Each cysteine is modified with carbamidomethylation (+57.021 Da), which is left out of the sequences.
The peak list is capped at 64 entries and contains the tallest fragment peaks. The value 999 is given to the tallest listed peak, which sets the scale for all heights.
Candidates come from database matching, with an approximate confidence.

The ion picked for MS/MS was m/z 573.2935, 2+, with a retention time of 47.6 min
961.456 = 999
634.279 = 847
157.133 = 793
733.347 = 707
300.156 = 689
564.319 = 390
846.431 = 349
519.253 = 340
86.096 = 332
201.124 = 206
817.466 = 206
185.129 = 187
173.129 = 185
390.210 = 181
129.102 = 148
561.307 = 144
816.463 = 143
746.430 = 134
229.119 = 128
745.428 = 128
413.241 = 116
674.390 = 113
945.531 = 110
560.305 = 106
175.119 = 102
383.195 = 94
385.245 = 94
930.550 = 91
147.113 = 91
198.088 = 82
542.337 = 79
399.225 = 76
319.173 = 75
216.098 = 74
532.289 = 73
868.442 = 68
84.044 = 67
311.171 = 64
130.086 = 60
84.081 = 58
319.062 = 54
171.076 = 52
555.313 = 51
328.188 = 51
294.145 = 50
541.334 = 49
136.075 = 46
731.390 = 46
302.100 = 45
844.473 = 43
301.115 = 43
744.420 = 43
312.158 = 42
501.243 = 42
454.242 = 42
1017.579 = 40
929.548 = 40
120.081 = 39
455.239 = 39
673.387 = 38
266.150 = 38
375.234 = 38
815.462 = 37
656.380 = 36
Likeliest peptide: AIDLVDEAGSR
Confidence: 0.99
Mods: none | Calculated mass: 1144.5724 Da | Precursor error: +0.0 ppm | Explained intensity: 65% | Bond coverage: 8 of 10 | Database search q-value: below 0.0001 | Order not shown by the fragments: A1-I2, G9-S10
What each peak is: immonium E-H2O at 84.044; immonium L/I at 86.096; a2 at 157.133; y1 at 175.119; b2 at 185.129; int(AGS-H2O) at 198.088; int(ID-CO) at 201.124; int(AGS) at 216.098; int(ID) at 229.119; b3 at 300.156; y3 at 319.173; int(DLV) at 328.188; a4 at 385.245; y4 at 390.210; b4 at 413.241; y5-H2O at 501.243; y5 at 519.253; y6 at 634.279; y7 at 733.347; y8 at 846.431; y9 at 961.456

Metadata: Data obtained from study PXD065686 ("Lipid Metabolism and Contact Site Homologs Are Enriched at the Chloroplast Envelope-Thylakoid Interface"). Source species: Lathyrus oleraceus. Recorded for this sample: material: chloroplast membrane fraction; extract: sucrose gradient membrane fraction, in-gel tryptic digest. The sample was digested using trypsin. Mass spectrometer used: Orbitrap Eclipse.